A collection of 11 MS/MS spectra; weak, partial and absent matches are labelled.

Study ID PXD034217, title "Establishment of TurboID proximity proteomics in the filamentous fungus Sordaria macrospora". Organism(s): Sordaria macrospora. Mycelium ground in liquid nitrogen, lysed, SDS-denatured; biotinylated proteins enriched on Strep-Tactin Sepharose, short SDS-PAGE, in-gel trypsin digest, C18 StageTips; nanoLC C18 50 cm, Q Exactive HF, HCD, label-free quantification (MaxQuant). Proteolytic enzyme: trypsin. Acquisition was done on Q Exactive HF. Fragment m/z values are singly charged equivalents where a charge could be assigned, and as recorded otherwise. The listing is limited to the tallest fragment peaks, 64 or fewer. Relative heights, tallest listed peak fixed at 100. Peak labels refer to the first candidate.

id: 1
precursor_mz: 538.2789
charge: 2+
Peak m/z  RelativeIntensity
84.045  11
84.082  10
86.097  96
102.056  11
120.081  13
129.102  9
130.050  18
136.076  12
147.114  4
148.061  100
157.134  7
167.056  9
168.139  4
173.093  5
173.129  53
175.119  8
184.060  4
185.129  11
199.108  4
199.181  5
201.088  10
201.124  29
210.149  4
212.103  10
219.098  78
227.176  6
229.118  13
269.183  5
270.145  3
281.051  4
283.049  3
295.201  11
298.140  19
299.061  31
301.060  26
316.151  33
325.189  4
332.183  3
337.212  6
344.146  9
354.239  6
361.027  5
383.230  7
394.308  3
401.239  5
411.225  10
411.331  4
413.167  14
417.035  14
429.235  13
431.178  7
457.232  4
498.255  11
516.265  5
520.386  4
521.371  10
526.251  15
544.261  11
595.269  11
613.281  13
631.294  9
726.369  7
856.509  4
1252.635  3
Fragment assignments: 148.061 y1 | 86.097 L/I immonium | 219.098 y2 | 173.129 a2 | 316.151 b3 | 201.124 b2 | 298.140 b3-H2O | 130.050 y1-H2O | 526.251 b5-H2O | 229.118 internal-LD | 613.281 b6-H2O | 429.235 b4 | 102.056 E immonium | 84.045 E-H2O immonium | 544.261 b5 | 185.129 internal-IA | 201.088 y2-H2O | 411.225 b4-H2O | 631.294 b6 | 344.146 internal-DLD | 431.178 internal-DLDS | 157.134 internal-IA-CO | 726.369 b7-H2O | 227.176 internal-II | 199.181 internal-II-CO | 401.239 a4 | 516.265 a5 | 457.232 internal-LDLD | 332.183 y3
Top candidate: SLDLDSIIAE, 99%
Precursor mass error: -1.1 ppm | Explained intensity: 68% | Cleavages seen: 8 of 9 | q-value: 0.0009 | Protein's organism: Homo sapiens | Specificity: one end was not made by the enzyme

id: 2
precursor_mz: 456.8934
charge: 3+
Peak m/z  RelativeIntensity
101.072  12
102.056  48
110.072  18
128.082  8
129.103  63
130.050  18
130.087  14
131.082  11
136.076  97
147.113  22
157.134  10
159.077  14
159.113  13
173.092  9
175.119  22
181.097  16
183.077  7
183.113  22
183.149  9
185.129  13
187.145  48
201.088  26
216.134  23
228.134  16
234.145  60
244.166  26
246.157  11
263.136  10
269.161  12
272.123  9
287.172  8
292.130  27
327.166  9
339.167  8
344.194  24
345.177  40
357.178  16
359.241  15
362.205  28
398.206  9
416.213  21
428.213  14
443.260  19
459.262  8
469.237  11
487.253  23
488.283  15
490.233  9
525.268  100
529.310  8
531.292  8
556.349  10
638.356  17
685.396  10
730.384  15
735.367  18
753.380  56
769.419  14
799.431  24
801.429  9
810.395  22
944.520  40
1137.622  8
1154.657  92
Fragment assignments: 525.268 y4 | 136.076 Y immonium | 129.103 y1-H2O | 234.145 y2 | 753.380 y6 | 102.056 E immonium | 345.177 y3-NH3 | 362.205 y3 | 292.130 internal-YQ | 201.088 internal-AE | 344.194 y3-H2O | 487.253 b5 | 216.134 b2 | 147.113 y1 | 416.213 b4 | 735.367 y6-H2O | 638.356 y5 | 130.087 y1-NH3 | 101.072 Q immonium | 269.161 b3-H2O | 469.237 b5-H2O | 263.136 y4^2 | 272.123 internal-AEA | 173.092 y3-NH3^2 | 398.206 b4-H2O | 287.172 b3 | 183.077 internal-AE-H2O
Top candidate: SKAEAES[Formyl]LYQSK, 90%
Precursor mass error: +1.1 ppm | Explained intensity: 55% | Cleavages seen: 10 of 11 | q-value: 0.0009 | Protein's organism: Homo sapiens

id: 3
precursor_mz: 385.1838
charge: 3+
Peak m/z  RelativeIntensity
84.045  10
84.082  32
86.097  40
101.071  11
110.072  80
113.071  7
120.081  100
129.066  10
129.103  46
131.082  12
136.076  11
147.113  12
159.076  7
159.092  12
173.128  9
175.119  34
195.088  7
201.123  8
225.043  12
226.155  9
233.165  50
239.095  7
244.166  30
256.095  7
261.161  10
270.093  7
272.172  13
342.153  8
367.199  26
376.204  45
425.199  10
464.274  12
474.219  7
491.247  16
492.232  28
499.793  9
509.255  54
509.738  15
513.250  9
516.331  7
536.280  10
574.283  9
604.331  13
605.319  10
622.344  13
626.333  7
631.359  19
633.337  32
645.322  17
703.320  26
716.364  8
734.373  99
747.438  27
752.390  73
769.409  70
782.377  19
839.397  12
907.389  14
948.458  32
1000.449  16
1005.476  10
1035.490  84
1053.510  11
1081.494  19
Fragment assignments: 110.072 H immonium | 129.103 y1-H2O | 84.082 K-NH3 immonium | 244.166 y2 | 782.377 y7 | 645.322 y6 | 147.113 y1 | 839.397 y8 | 159.092 W immonium | 101.071 a2 | 129.066 b2 | 84.045 E-H2O immonium | 574.283 y5 | 226.155 y2-H2O | 513.250 y9^2
Top candidate: AGWGHASENPK, 90%
Precursor mass error: -1.4 ppm | Explained intensity: 21% | Cleavages seen: 7 of 10 | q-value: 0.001 | Protein's organism: Sordaria macrospora | Specificity: one end was not made by the enzyme

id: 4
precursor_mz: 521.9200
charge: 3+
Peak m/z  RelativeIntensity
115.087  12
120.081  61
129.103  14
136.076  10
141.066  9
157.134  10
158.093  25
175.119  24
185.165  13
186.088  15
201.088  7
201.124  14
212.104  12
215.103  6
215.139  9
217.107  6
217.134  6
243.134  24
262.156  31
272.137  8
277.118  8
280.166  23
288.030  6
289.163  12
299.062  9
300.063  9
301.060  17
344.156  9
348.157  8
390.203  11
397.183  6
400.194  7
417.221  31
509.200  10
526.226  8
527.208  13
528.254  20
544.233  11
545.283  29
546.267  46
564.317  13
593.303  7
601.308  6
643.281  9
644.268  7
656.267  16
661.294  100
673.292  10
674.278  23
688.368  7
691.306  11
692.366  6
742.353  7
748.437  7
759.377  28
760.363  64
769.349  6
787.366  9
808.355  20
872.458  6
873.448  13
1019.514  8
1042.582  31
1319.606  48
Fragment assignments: 661.294 y5 | 760.363 y6 | 120.081 F immonium | 546.267 y4 | 417.221 y3 | 158.093 a2 | 175.119 y1 | 674.278 b7-NH3 | 528.254 y4-H2O | 186.088 b2 | 873.448 y7 | 527.208 b6-NH3 | 289.163 y2 | 544.233 b6 | 390.203 internal-EFL | 691.306 b7 | 673.292 b7-H2O | 344.156 b4 | 787.366 b8-NH3 | 643.281 y5-H2O | 272.137 y2-NH3 | 348.157 internal-AEF | 526.226 b6-H2O | 277.118 internal-EF | 201.088 internal-AE | 400.194 y3-NH3 | 742.353 y6-H2O | 644.268 y5-NH3 | 215.103 internal-VD | 397.183 b5-H2O
Top candidate: NAGTAEFLVDQ[Deamidated]QNR, 95%
Precursor mass error: +3.6 ppm | Explained intensity: 55% | Cleavages seen: 10 of 13 | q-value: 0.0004 | Protein's organism: Sordaria macrospora

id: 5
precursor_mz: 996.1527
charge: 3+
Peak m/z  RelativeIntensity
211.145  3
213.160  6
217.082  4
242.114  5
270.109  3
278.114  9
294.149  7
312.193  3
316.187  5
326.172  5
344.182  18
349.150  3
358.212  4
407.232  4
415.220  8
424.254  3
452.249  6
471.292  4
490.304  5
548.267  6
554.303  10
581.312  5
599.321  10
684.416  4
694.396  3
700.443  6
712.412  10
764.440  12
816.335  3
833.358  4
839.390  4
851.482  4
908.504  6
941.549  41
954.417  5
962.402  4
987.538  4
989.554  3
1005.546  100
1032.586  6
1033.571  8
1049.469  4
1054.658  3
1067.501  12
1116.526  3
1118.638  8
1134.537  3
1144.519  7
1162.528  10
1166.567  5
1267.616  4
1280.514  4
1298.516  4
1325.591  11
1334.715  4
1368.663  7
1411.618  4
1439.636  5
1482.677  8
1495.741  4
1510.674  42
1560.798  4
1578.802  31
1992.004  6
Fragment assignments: 1005.546 y9 | 1510.674 b13 | 941.549 y9-CH4SO | 764.440 y6 | 1325.591 b11 | 554.303 y4 | 599.321 internal-PGSPIF | 1162.528 b10 | 278.114 internal-YN | 1118.638 y10 | 1482.677 a13 | 294.149 y2 | 1144.519 b10-H2O | 213.160 b2 | 452.249 internal-PGSPI | 700.443 y6-CH4SO | 242.114 internal-PGS | 490.304 y4-CH4SO | 1439.636 b12 | 987.538 y9-H2O | 217.082 internal-ES | 358.212 internal-PIF | 1334.715 y12 | 407.232 y3 | 349.150 internal-YNA | 211.145 internal-IP | 816.335 b7-NH3 | 1134.537 a10
Top candidate: VLS[Formyl]EDNFESLYNAAASEIPGSPIFIM[Oxidation]K, 65%; else [Formyl]-VLSEDNFESLYNAAASEIPGSPIFIM[Oxidation]K, 15%; else something else, 20%
Protein's organism: Sordaria macrospora

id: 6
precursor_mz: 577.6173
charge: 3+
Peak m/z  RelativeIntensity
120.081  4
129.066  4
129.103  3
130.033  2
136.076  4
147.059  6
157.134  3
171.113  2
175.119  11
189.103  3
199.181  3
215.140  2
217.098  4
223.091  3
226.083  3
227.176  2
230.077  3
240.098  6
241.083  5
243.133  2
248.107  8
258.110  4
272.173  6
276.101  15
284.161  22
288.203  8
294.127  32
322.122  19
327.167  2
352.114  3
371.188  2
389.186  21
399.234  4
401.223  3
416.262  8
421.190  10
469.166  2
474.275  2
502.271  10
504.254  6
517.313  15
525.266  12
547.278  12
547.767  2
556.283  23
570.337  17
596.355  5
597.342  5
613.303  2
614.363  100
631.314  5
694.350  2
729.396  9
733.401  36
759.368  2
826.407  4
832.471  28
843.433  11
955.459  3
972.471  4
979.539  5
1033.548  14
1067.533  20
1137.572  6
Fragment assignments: 614.363 y5 | 389.186 b3 | 517.313 y4 | 276.101 b2 | 843.433 y7 | 175.119 y1 | 502.271 b4 | 729.396 y6 | 248.107 a2 | 416.262 y3 | 288.203 y2 | 240.098 internal-EQ-H2O | 631.314 b5 | 596.355 y5-H2O | 597.342 y5-NH3 | 258.110 internal-EQ | 399.234 y3-NH3 | 826.407 y7-NH3 | 972.471 y8 | 199.181 internal-LL-CO | 230.077 internal-ND | 401.223 internal-C[Propionamide]LL | 327.167 internal-PTQ | 613.303 b5-H2O | 474.275 a4 | 243.133 internal-LE | 759.368 b6 | 227.176 internal-LL | 215.140 internal-LE-CO
Top candidate: TC[Propionamide]LLEQENDPTQLR, 75%; else something else, 25%

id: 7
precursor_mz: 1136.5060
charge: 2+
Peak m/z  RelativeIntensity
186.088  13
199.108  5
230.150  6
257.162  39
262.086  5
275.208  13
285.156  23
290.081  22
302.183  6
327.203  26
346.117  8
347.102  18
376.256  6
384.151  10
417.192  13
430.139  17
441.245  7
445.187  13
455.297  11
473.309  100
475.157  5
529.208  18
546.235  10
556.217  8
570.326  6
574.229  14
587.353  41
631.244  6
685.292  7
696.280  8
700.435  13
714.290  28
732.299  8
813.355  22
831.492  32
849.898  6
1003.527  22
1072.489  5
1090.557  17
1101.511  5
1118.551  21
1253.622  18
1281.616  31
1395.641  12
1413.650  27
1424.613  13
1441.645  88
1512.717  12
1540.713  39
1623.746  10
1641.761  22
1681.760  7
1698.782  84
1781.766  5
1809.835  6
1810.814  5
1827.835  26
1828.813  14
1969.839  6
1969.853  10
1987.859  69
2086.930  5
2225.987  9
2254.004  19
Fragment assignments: 473.309 y4 | 1441.645 y12 | 1698.782 y15 | 1987.859 y17 | 587.353 y5 | 257.162 a4 | 1540.713 y13 | 1281.616 y11 | 714.290 b8-H2O | 1827.835 y16 | 327.203 internal-PTK | 285.156 b4 | 813.355 b9-H2O | 1003.527 y9 | 1641.761 y14 | 290.081 internal-C[Carbamidomethyl]E | 1118.551 y10 | 347.102 internal-C[Carbamidomethyl]EG | 574.229 b6 | 417.192 a5 | 700.435 y6 | 275.208 y2 | 186.088 b3 | 1424.613 y12-NH3 | 445.187 b5 | 455.297 y4-H2O | 546.235 a6 | 1623.746 y14-H2O | 732.299 b8 | 556.217 b6-H2O | 441.245 internal-NPTK | 1681.760 y15-NH3 | 570.326 y5-NH3 | 376.256 y3 | 849.898 y15^2 | 1969.839 y17-H2O | 230.150 internal-TK | 2086.930 y18 | 199.108 internal-PT | 1810.814 y16-NH3 | 262.086 internal-C[Carbamidomethyl]E-CO
Top candidate: AGGVC[Carbamidomethyl]EGTVC[Carbamidomethyl]YS[Formyl]GDMLNPTKK, 90%
Precursor mass error: +0.2 ppm | Explained intensity: 77% | Cleavages seen: 15 of 20 | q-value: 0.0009 | Protein's organism: Sordaria macrospora

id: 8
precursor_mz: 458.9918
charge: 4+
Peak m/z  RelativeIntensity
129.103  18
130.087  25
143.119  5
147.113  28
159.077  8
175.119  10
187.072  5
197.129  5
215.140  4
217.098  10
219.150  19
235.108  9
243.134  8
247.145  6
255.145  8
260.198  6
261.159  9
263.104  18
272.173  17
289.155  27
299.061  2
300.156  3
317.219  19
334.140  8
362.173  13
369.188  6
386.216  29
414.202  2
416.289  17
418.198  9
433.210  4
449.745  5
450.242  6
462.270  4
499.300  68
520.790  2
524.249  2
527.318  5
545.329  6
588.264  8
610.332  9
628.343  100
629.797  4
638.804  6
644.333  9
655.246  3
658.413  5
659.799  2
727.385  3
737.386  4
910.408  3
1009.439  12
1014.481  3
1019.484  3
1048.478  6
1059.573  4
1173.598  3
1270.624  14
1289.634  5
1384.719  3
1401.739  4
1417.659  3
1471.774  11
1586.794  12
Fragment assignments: 147.113 y1 | 130.087 y1-NH3 | 317.219 y3 | 219.150 a2 | 129.103 y1-H2O | 416.289 y4 | 1270.624 b11-H2O | 362.173 b3 | 1586.794 y14 | 1471.774 y13 | 644.333 y11^2 | 334.140 internal-FDA | 260.198 y2 | 247.145 b2 | 545.329 y5 | 527.318 y5-H2O | 658.413 y6 | 462.270 y8^2 | 433.210 b4 | 727.385 y13-H2O^2 | 1417.659 b12 | 300.156 internal-DAL | 524.249 b9^2 | 414.202 internal-DALN
Top candidate: VFDALNDIHQLEVGIK plus a sodium ion in place of a proton (+21.982 Da), site not determined, 90%
Protein's organism: Sordaria macrospora

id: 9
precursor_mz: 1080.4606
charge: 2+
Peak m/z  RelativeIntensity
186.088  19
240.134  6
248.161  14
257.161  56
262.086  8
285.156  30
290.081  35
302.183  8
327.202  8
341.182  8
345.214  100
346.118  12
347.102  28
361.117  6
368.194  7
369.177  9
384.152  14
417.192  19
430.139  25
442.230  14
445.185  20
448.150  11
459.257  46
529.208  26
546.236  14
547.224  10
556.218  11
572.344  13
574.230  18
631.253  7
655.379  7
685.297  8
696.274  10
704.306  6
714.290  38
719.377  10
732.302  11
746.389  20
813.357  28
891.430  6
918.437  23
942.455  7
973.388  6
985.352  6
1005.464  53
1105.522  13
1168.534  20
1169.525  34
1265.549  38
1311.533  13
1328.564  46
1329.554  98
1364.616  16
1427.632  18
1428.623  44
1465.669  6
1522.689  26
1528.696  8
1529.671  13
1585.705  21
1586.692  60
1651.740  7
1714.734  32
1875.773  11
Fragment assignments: 345.214 y3 | 1329.554 y11 | 1586.692 y14 | 257.161 a4 | 459.257 y4 | 1428.623 y12 | 1265.549 y11-CH4SO | 714.290 b8-H2O | 290.081 internal-C[Carbamidomethyl]E | 1169.525 y10 | 285.156 b4 | 347.102 internal-C[Carbamidomethyl]EG | 813.357 b9-H2O | 1522.689 y14-CH4SO | 445.185 b5 | 186.088 b3 | 417.192 a5 | 574.230 b6 | 1364.616 y12-CH4SO | 442.230 y4-NH3 | 248.161 y2 | 546.236 a6 | 1311.533 y11-H2O | 572.344 y5 | 1529.671 y13 | 1105.522 y10-CH4SO | 448.150 internal-C[Carbamidomethyl]EGT | 732.302 b8 | 1875.773 y16 | 556.218 b6-H2O | 719.377 y6 | 327.202 y3-H2O | 262.086 internal-C[Carbamidomethyl]E-CO | 942.455 y9-CH4SO | 631.253 b7 | 1651.740 y15-CH4SO | 655.379 y6-CH4SO | 1465.669 y13-CH4SO | 704.306 a8 | 891.430 y8 | 973.388 b10-H2O
Top candidate: AGGVC[Carbamidomethyl]EGTVC[Carbamidomethyl]YS[Formyl]GDM[Oxidation]LNPTK, 85%; else something else, 15%
Precursor mass error: +4.5 ppm | Explained intensity: 71% | Cleavages seen: 14 of 19 | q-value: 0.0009 | Protein's organism: Sordaria macrospora

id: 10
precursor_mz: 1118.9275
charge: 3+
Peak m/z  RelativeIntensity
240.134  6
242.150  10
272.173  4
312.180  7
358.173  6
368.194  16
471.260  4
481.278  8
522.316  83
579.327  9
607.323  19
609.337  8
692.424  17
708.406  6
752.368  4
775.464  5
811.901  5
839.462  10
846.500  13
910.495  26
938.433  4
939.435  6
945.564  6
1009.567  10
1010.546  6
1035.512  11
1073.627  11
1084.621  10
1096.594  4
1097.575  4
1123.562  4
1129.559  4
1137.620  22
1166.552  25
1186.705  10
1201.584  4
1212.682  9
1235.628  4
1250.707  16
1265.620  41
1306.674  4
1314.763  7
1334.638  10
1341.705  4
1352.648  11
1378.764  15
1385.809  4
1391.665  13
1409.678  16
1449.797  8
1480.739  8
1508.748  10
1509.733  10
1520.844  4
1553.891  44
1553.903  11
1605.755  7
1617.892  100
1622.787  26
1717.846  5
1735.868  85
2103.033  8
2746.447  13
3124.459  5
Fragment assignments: 1617.892 y15 | 1735.868 b16 | 522.316 y4 | 1553.891 y15-CH4SO | 1265.620 b11 | 1622.787 b15 | 910.495 y8 | 1166.552 b10 | 1137.620 y10 | 607.323 b5 | 692.424 y6 | 1409.678 b13 | 1250.707 y11 | 368.194 internal-PAAQ | 1378.764 y12 | 2746.447 y26 | 846.500 y8-CH4SO | 1391.665 b13-H2O | 1073.627 y10-CH4SO | 1352.648 b12 | 1035.512 b9 | 839.462 y7 | 1009.567 y9 | 242.150 b2 | 1334.638 b12-H2O | 1186.705 y11-CH4SO | 1508.748 b14 | 579.327 a5 | 1449.797 y13 | 609.337 internal-PAAQLQ | 2103.033 b20 | 481.278 internal-PAAQL | 312.180 y2 | 1314.763 y12-CH4SO | 1605.755 b15-NH3 | 945.564 y9-CH4SO | 358.173 internal-SGVN | 240.134 internal-PAA | 1717.846 b16-H2O | 775.464 y7-CH4SO | 811.901 b15^2 | 1520.844 y14 | 1385.809 y13-CH4SO
Top candidate: LQVEHPTTEMVSGVNLPAAQLQVAM[Oxidation]GIPLHR isolated at M+2, 99%
Explained intensity: 87% | Cleavages seen: 21 of 30 | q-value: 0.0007 | Protein's organism: Sordaria macrospora

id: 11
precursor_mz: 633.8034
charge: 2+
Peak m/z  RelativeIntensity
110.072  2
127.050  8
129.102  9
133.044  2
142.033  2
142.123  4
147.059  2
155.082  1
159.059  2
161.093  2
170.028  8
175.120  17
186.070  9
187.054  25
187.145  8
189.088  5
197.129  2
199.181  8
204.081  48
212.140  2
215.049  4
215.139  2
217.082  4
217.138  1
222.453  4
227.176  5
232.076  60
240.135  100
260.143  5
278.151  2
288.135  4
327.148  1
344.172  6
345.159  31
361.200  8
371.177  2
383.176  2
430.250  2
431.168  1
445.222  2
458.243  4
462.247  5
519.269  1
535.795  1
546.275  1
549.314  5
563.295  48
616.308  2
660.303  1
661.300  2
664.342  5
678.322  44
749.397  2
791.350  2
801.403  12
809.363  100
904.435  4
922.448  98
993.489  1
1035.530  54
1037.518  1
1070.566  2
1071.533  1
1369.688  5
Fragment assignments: 809.363 y6 | 922.448 y7 | 232.076 b2 | 1035.530 y8 | 204.081 a2 | 563.295 y4 | 678.322 y5 | 345.159 b3 | 175.120 y1 | 361.200 y2 | 199.181 internal-LL-CO | 344.172 y2-NH3 | 189.088 internal-DT-CO | 462.247 y3 | 227.176 internal-LL | 288.135 internal-TW | 458.243 b4 | 904.435 y7-H2O | 217.082 internal-DT | 430.250 a4 | 661.300 y5-NH3 | 445.222 y3-NH3 | 791.350 y6-H2O | 327.148 b3-H2O
Top candidate: GC[Propionamide]LLMDTTWR, 75%; else something else, 25%